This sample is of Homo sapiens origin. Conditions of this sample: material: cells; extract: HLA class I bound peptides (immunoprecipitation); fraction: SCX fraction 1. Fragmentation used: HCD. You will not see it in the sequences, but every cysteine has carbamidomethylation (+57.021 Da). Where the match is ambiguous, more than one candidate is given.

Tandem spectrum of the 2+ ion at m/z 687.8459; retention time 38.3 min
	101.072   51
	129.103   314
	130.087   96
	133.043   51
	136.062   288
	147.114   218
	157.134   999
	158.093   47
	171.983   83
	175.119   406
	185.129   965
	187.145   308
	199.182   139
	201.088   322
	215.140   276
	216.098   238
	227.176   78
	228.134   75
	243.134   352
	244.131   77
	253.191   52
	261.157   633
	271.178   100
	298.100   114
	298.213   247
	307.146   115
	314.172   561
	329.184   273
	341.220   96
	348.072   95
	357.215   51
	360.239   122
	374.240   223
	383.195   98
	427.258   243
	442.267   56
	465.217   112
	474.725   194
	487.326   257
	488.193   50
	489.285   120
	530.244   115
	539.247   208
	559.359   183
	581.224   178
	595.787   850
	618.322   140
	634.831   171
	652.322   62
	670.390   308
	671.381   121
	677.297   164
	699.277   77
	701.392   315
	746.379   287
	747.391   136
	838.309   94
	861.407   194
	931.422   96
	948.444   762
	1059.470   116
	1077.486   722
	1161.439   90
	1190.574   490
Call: AIIESDQEQ(+0.98)GRK
Est. probability: 99%
Modified residues: deamidation on Q9; Elemental formula: C56H95N17O23; Error: -1.0 ppm; Matched intensity: 56%; Bond coverage: 10 of 11; From protein: Secernin-1 (SCRN1, Q12765); Protein's organism: Homo sapiens; Neutral mass: 1373.677 Da
Fragment assignments: {"a2": 157.134, "b2": 185.129, "y10++": 595.787, "y8": 948.444, "y9": 1077.486, "y10": 1190.574, "int(IE)": 243.134, "y1-H2O": 129.103, "y6": 746.379, "int(IE-CO)": 215.140, "b3": 298.213, "b4": 427.258, "y1": 147.114, "y9++": 539.247, "y8++": 474.725, "y7": 861.407, "y5": 618.322, "int(II-CO)": 199.182, "y3": 360.239, "y4": 489.285, "y9-H2O": 1059.470, "y9-H2O++": 530.244, "y8-NH3": 931.422, "y1-NH3": 130.087, "int(II)": 227.176, "y11++": 652.322, "Imm-Q": 101.072}